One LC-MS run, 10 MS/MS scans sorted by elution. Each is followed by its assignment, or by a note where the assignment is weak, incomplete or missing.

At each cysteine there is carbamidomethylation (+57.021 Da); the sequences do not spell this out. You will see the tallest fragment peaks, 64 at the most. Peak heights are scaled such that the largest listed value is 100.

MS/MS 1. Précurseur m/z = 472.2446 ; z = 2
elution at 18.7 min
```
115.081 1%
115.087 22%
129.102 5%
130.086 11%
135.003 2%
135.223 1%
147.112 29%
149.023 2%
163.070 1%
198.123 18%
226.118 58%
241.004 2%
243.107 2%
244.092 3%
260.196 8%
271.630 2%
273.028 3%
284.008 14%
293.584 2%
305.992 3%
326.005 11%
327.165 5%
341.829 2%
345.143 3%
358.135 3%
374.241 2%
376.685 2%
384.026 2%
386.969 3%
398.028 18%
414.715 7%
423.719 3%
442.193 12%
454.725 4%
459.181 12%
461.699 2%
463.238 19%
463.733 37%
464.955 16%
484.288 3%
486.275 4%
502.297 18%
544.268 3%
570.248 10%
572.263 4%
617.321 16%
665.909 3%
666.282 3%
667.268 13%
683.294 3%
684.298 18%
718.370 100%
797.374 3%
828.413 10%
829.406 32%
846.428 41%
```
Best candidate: PQTDQNIK
Certainty: confident
Identified fragments:
- 147.112: y1
- 260.196: y2
- 374.241: y3
- 502.297: y4
- 617.321: y5
- 718.370: y6
- 846.428: y7
- 423.719: y7(2+)
- 226.118: b2
- 327.165: b3
- 442.193: b4
- 570.248: b5
- 684.298: b6
- 797.374: b7
- 129.102: y1-H2O
- 130.086: y1-NH3
- 484.288: y4-H2O
- 828.413: y7-H2O
- 829.406: y7-NH3
- 414.715: y7-H2O(2+)
- 666.282: b6-H2O
- 667.268: b6-NH3
- 198.123: a2
- 463.238: parent-H2O(2+)
- 463.733: parent-NH3(2+)
- 243.107: internal-QN
- 244.092: internal-DQ
- 358.135: internal-DQN
- 459.181: internal-TDQN

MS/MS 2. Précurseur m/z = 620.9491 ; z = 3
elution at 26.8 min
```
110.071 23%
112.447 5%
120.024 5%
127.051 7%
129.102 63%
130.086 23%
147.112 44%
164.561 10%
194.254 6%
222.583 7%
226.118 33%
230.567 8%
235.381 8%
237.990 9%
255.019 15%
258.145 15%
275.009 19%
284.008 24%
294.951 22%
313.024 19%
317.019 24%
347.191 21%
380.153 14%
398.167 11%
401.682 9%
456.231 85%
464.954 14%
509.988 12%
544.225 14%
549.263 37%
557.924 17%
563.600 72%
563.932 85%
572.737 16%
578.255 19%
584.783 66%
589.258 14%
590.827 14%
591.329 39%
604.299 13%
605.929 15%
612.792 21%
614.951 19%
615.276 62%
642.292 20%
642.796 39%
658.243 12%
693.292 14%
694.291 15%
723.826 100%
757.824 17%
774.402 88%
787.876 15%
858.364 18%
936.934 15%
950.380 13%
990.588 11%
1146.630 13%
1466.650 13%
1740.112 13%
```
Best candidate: GDNKYDAGEHGLQEAEK
Certainty: confident
Identified fragments:
- 147.112: y1
- 347.191: y3
- 604.299: y5
- 774.402: y7
- 456.231: y8(2+)
- 549.263: y10(2+)
- 584.783: y11(2+)
- 642.292: y12(2+)
- 723.826: y13(2+)
- 787.876: y14(2+)
- 563.600: y15(3+)
- 578.255: b5
- 693.292: b6
- 950.380: b9
- 544.225: b10(2+)
- 572.737: b11(2+)
- 757.824: b14(2+)
- 129.102: y1-H2O
- 130.086: y1-NH3
- 258.145: y2-H2O
- 398.167: b4-NH3
- 614.951: parent-H2O(3+)
- 615.276: parent-NH3(3+)
- 110.071: Imm-H
- 563.932: y15(3+) M+1

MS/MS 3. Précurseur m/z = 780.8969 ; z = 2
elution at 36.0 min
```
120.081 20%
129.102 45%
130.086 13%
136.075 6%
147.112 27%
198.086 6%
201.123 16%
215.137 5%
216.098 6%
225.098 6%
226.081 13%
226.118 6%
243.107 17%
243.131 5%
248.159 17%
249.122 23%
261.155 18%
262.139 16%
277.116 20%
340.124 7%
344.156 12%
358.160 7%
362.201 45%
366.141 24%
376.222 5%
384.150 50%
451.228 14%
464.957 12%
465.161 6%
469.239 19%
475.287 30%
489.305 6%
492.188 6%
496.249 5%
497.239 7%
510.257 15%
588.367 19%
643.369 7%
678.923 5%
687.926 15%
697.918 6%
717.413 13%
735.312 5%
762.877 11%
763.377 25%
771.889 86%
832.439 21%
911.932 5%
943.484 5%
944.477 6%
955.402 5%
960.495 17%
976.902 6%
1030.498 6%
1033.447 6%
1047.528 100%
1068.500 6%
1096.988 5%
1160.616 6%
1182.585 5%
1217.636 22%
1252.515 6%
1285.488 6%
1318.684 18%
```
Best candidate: QNTGISQDEILTNK
Certainty: confident
Identified fragments:
- 147.112: y1
- 261.155: y2
- 362.201: y3
- 475.287: y4
- 588.367: y5
- 717.413: y6
- 832.439: y7
- 960.495: y8
- 1047.528: y9
- 1160.616: y10
- 1217.636: y11
- 1318.684: y12
- 243.107: b2
- 344.156: b3
- 129.102: y1-H2O
- 130.086: y1-NH3
- 1030.498: y9-NH3
- 225.098: b2-H2O
- 226.081: b2-NH3
- 384.150: b4-NH3
- 496.249: b5-H2O
- 497.239: b5-NH3
- 955.402: b9-H2O
- 1068.500: b10-H2O
- 771.889: parent-H2O(2+)
- 198.086: internal-NT-H2O
- 201.123: internal-IS
- 215.137: internal-LT
- 216.098: internal-NT
- 243.131: internal-EI
- 358.160: internal-DEI

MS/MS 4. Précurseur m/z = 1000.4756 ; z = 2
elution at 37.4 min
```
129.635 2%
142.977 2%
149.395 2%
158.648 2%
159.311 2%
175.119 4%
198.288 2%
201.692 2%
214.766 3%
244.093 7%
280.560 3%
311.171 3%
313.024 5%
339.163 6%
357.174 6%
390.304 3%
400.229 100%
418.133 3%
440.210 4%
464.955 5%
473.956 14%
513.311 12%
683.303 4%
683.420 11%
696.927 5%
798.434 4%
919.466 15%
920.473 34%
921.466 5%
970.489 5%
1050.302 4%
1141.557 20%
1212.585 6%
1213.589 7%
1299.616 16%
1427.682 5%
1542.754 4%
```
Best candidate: ENLTNGASAGNGDDGLIPQR isolated at M+1
Certainty: likely
Close rivals: ENLTN[+0.9840]GASAGNGDDGLIPQR (unlikely)
Identified fragments for the leading candidate:
- 175.119: y1
- 400.229: y3
- 513.311: y4
- 683.420: y6
- 798.434: y7
- 970.489: y9
- 1141.557: y11
- 1212.585: y12
- 1299.616: y13
- 1427.682: y15
- 244.093: b2
- 357.174: b3
- 339.163: b3-H2O
- 440.210: b4-H2O
- 683.303: b7-NH3
- 1213.589: y12 M+1

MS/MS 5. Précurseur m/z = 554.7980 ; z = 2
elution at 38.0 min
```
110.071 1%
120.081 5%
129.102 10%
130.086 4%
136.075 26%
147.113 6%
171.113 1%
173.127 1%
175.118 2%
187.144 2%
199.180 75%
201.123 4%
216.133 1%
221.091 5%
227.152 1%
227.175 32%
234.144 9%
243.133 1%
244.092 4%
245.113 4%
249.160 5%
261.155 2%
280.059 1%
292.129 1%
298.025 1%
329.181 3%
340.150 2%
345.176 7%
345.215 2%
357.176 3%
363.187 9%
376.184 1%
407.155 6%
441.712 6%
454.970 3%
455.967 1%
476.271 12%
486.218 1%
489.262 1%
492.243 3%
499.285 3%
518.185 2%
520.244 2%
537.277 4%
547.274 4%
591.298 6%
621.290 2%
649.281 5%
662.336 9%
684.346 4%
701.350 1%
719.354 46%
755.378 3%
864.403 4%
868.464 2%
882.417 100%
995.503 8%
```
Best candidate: LLYGADIESK
Certainty: confident
Identified fragments:
- 147.113: y1
- 234.144: y2
- 363.187: y3
- 476.271: y4
- 591.298: y5
- 662.336: y6
- 719.354: y7
- 882.417: y8
- 441.712: y8(2+)
- 995.503: y9
- 227.175: b2
- 129.102: y1-H2O
- 130.086: y1-NH3
- 216.133: y2-H2O
- 345.176: y3-H2O
- 701.350: y7-H2O
- 864.403: y8-H2O
- 199.180: a2
- 221.091: internal-YG
- 243.133: internal-IE
- 244.092: internal-GAD
- 292.129: internal-YGA
- 357.176: internal-GADI
- 407.155: internal-YGAD
- 136.075: Imm-Y

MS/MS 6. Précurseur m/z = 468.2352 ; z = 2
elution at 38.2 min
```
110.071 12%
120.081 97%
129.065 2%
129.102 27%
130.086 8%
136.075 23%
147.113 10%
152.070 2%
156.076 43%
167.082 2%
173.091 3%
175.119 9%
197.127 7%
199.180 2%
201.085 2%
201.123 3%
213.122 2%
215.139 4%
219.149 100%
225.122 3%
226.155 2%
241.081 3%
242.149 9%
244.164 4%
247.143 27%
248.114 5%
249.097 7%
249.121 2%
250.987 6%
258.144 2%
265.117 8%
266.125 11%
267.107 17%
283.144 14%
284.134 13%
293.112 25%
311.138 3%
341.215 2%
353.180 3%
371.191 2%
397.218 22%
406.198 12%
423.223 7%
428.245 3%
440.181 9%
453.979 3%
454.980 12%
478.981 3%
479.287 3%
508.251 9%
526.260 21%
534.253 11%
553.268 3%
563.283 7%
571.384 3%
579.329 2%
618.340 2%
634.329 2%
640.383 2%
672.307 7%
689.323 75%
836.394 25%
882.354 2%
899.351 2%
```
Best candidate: VFYELQH
Certainty: confident
Identified fragments:
- 156.076: y1
- 284.134: y2
- 397.218: y3
- 526.260: y4
- 689.323: y5
- 836.394: y6
- 247.143: b2
- 266.125: y2-H2O
- 267.107: y2-NH3
- 508.251: y4-H2O
- 219.149: a2
- 242.149: internal-LQ
- 265.117: internal-YE-CO
- 283.144: internal-FY-CO
- 293.112: internal-YE
- 311.138: internal-FY
- 353.180: internal-ELQ-H2O
- 371.191: internal-ELQ
- 406.198: internal-YEL
- 440.181: internal-FYE
- 534.253: internal-YELQ
- 110.071: Imm-H
- 120.081: Imm-F
- 136.075: Imm-Y

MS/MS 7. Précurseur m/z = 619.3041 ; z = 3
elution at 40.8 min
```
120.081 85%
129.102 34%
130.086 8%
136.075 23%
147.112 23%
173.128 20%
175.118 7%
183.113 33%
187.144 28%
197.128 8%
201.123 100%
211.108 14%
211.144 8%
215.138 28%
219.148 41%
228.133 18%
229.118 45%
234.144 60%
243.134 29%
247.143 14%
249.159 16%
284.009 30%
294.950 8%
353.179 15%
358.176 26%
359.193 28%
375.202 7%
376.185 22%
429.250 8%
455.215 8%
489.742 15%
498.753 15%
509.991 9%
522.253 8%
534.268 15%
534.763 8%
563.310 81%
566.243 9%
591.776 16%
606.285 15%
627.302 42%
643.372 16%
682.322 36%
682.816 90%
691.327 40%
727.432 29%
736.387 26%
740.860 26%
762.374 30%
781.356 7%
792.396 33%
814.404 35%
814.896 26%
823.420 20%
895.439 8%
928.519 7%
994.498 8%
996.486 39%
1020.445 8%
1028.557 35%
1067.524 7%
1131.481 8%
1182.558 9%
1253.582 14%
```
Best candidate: EVFVQADAPHGVAWDSK
Certainty: confident
Identified fragments:
- 147.112: y1
- 234.144: y2
- 606.285: y5
- 353.179: y6(2+)
- 762.374: y7
- 996.486: y9
- 498.753: y9(2+)
- 1067.524: y10
- 534.268: y10(2+)
- 1182.558: y11
- 591.776: y11(2+)
- 1253.582: y12
- 627.302: y12(2+)
- 691.327: y13(2+)
- 740.860: y14(2+)
- 814.404: y15(2+)
- 229.118: b2
- 376.185: b3
- 129.102: y1-H2O
- 130.086: y1-NH3
- 489.742: y9-H2O(2+)
- 682.322: y13-H2O(2+)
- 682.816: y13-NH3(2+)
- 211.108: b2-H2O
- 358.176: b3-H2O
- 201.123: a2
- 219.148: internal-VF-CO
- 228.133: internal-VQ
- 247.143: internal-VF
- 375.202: internal-FVQ
- 120.081: Imm-F

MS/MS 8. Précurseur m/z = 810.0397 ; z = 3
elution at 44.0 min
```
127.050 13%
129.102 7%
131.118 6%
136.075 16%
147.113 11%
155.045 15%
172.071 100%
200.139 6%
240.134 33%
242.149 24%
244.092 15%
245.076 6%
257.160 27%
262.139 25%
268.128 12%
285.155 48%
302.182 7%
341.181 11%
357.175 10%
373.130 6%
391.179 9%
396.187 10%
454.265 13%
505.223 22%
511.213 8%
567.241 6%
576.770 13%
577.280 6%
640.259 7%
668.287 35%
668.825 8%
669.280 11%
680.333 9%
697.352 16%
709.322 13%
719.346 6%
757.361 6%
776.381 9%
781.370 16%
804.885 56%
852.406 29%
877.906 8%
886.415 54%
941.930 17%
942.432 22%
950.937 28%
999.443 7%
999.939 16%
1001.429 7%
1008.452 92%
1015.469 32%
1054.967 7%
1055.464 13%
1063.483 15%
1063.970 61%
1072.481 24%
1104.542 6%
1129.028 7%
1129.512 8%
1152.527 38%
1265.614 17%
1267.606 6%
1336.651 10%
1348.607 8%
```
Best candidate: GNIQDEYGNTALHYAIYNEDK
Certainty: confident
Identified fragments:
- 147.113: y1
- 262.139: y2
- 391.179: y3
- 505.223: y4
- 668.287: y5
- 781.370: y6
- 852.406: y7
- 1015.469: y8
- 1152.527: y9
- 576.770: y9(2+)
- 1265.614: y10
- 1336.651: y11
- 668.825: y11(2+)
- 719.346: y12(2+)
- 804.885: y14(2+)
- 886.415: y15(2+)
- 950.937: y16(2+)
- 1008.452: y17(2+)
- 1072.481: y18(2+)
- 1129.028: y19(2+)
- 172.071: b2
- 285.155: b3
- 129.102: y1-H2O
- 877.906: y15-NH3(2+)
- 941.930: y16-H2O(2+)
- 942.432: y16-NH3(2+)
- 999.443: y17-H2O(2+)
- 999.939: y17-NH3(2+)
- 1063.483: y18-H2O(2+)
- 1063.970: y18-NH3(2+)
- 155.045: b2-NH3
- 268.128: b3-NH3
- 396.187: b4-NH3
- 511.213: b5-NH3
- 640.259: b6-NH3
- 257.160: a3
- 242.149: internal-IQ
- 244.092: internal-QD
- 245.076: internal-DE
- 357.175: internal-IQD
- 136.075: Imm-Y

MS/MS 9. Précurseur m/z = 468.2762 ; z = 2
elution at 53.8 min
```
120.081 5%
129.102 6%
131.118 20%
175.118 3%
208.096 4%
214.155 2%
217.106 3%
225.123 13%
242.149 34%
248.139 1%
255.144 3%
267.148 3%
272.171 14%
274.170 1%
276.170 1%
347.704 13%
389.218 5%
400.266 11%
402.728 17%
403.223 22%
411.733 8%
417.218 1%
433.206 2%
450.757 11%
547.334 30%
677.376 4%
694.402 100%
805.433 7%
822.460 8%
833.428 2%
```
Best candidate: LQFFKPR
Certainty: confident
Identified fragments:
- 175.118: y1
- 272.171: y2
- 400.266: y3
- 547.334: y4
- 274.170: y4(2+)
- 694.402: y5
- 347.704: y5(2+)
- 822.460: y6
- 411.733: y6(2+)
- 242.149: b2
- 389.218: b3
- 255.144: y2-NH3
- 677.376: y5-NH3
- 805.433: y6-NH3
- 403.223: y6-NH3(2+)
- 225.123: b2-NH3
- 214.155: a2
- 276.170: internal-FK
- 120.081: Imm-F

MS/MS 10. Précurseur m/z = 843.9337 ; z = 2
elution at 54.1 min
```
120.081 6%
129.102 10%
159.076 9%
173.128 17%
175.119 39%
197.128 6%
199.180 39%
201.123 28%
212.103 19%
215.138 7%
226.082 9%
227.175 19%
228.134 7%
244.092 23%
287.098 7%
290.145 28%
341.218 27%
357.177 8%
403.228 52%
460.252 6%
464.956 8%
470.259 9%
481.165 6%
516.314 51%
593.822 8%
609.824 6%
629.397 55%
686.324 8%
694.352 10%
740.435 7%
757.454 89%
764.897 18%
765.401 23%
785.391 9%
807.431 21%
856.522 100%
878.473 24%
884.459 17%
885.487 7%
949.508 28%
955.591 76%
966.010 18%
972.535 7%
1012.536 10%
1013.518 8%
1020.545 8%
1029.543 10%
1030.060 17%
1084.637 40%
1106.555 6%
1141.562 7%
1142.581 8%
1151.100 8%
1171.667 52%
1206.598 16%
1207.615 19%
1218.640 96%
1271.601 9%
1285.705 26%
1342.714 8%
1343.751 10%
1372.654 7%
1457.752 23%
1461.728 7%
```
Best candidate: ASAN[+0.9840]GNSEVVQLLLDR
Certainty: confident
Identified fragments:
- 175.119: y1
- 290.145: y2
- 403.228: y3
- 516.314: y4
- 629.397: y5
- 757.454: y6
- 856.522: y7
- 955.591: y8
- 1084.637: y9
- 1171.667: y10
- 1285.705: y11
- 1457.752: y13
- 764.897: y14(2+)
- 159.076: b2
- 740.435: y6-NH3
- 212.103: b3-H2O
- 199.180: internal-LL-CO
- 227.175: internal-LL
- 228.134: internal-VQ
- 244.092: internal-AN[+0.9840]G
- 287.098: internal-N[+0.9840]GN
- 341.218: internal-VQL
- 765.401: y14(2+) M+1

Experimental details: organism=Homo sapiens. How were the ions fragmented? By HCD.